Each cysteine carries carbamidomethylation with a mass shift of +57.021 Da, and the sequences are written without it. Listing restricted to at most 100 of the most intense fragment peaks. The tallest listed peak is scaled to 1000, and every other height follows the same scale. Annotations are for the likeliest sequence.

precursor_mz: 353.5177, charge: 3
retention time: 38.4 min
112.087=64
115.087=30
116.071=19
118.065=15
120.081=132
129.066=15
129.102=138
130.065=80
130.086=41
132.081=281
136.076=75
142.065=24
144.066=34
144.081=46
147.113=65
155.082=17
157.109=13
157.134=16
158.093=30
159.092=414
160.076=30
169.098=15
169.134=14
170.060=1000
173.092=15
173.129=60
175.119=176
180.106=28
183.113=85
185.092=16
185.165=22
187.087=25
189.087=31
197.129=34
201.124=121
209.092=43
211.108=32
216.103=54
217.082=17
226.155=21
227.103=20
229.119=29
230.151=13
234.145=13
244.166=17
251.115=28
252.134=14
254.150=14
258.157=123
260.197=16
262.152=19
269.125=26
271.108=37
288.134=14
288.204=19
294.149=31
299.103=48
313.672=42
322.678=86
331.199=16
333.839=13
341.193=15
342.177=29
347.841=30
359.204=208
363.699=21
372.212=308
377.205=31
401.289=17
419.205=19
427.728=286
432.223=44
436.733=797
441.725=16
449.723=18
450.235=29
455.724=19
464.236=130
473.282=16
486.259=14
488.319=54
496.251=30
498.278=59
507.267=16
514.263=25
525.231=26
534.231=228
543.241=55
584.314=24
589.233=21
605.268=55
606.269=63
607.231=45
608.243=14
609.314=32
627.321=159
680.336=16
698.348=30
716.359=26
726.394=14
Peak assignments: y1 +R 175.119, y2 +S 262.152, y3 +P 359.204, y3(2+) 180.106, y4(2+) +R 258.157, y5(2+) +E 322.678, y6(2+) +V 372.212, y7(2+) +E 436.733, y1-H2O 157.109, y1-NH3 158.093, y3-H2O 341.193, y3-NH3 342.177, y4-NH3 498.278, y5-NH3 627.321, y5-H2O(2+) 313.672, y6-NH3 726.394, y6-NH3(2+) 363.699, y7-H2O(2+) 427.728, a2 288.134, precursor-NH3(3+) 347.841, PS internal 185.092, EV-CO internal 201.124, EV-H2O internal 211.108, EV internal 229.119, EVER internal 514.263, imm R-NH3 112.087, imm W 159.092
Candidate sequences:
1. WEVERPSR	99%
PTMs: none | Formula: C46H71N15O14 | Precursor error: +0.7 ppm | Share of listed intensity explained: 45% | Bond coverage: 7 of 7 | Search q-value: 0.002 | Observed mass: 1057.531 Da | Order not shown by the fragments: none

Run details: Cleavage enzyme: trypsin. Which instrument and fragmentation? Orbitrap Exploris 480 and HCD.